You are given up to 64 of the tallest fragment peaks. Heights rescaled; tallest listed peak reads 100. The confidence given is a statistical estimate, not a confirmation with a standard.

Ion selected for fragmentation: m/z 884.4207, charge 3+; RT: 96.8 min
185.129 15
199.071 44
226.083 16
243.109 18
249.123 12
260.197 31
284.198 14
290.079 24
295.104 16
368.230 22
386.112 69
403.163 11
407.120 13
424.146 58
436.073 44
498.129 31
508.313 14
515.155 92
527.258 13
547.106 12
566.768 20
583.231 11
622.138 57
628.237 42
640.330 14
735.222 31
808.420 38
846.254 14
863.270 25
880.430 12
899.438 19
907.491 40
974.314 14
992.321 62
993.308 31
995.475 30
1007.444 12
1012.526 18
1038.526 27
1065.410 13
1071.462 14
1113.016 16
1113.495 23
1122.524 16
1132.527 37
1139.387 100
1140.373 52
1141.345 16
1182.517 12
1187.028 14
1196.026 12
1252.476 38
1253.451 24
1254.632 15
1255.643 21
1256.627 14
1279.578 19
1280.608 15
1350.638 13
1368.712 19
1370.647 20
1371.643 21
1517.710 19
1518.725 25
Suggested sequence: LVR[Deamidated]PEVDVMC[Carbamidomethyl]TAFHDNEETFLK
Estimated probability: 0.35
Alternative assignments: nothing close
Measured neutral mass: 2650.240 Da
Ion assignments: 260.197 [y(2)], 508.313 [y(4)], 880.430 [y(7)], 995.475 [y(8)], 1132.527 [y(9)], 566.768 [y(9)++], 1279.578 [y(10)], 1350.638 [y(11)]

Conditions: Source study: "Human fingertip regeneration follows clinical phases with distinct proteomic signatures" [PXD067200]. organism=Homo sapiens. Recorded for this sample: material: wound fluid; clinical group: fingertip amputation wound; treatment: silicone finger cap. enzyme=trypsin. Acquired on Q Exactive HF.